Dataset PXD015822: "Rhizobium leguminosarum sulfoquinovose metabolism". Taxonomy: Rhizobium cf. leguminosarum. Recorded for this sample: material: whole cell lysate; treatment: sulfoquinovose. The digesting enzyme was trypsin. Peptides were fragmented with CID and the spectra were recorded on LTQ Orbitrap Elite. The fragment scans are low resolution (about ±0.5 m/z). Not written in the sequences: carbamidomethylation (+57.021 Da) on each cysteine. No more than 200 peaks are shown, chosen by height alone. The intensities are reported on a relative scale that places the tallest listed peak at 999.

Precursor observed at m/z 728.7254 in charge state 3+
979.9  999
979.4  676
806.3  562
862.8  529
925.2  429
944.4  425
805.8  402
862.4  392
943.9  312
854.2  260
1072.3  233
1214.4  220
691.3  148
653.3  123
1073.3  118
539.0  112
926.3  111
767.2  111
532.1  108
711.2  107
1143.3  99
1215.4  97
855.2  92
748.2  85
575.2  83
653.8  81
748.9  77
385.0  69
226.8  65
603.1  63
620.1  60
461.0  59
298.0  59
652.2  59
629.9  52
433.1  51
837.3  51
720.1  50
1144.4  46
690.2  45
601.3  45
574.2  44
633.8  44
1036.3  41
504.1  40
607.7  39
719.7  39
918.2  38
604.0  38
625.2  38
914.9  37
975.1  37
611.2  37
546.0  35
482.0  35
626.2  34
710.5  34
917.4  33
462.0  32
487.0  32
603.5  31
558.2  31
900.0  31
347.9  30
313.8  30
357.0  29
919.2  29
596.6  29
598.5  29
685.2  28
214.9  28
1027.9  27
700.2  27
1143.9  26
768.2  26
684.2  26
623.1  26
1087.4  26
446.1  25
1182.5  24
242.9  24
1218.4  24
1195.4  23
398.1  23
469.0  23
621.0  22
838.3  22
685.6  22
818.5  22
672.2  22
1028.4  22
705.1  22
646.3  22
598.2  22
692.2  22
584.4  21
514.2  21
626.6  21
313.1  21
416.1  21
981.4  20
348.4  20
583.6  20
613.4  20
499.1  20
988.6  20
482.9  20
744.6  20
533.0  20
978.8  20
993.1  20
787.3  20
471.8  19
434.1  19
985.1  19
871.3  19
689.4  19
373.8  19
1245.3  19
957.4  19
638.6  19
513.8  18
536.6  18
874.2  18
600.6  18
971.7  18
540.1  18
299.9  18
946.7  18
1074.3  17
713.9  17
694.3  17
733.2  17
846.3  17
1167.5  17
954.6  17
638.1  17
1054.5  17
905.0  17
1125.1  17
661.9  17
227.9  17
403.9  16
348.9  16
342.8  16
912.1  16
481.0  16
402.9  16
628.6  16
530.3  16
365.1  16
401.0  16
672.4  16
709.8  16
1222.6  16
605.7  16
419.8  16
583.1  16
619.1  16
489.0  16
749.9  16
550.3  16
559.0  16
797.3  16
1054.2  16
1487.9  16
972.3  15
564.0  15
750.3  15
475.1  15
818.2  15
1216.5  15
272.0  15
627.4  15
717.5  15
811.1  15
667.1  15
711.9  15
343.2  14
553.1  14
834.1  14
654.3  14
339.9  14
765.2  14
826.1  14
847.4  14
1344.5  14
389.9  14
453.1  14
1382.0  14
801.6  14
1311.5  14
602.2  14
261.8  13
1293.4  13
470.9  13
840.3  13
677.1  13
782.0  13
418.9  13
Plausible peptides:
1. LLAYIDNDVEISAAAPGKPAR 0.99
Monoisotopic mass: 2183.1586 Da | Mass error: -1.9 ppm | Intensity explained: 28% | Bond coverage: 7 of 20 | Neutral mass: 2183.154 Da
Peak annotations:
* 767.2 = y8
* 584.4 = y12++
* 748.2 = y15++ +NDV
* 806.3 = y16++ +D
* 862.8 = y17++ +I
* 944.4 = y18++ +Y
* 979.9 = y19++ +A
* 653.3 = y19+++
* 532.1 = y16-H2O+++ or y16-NH3+++
* 691.3 = y14++ or y20+++
* 768.2 = y8 M+1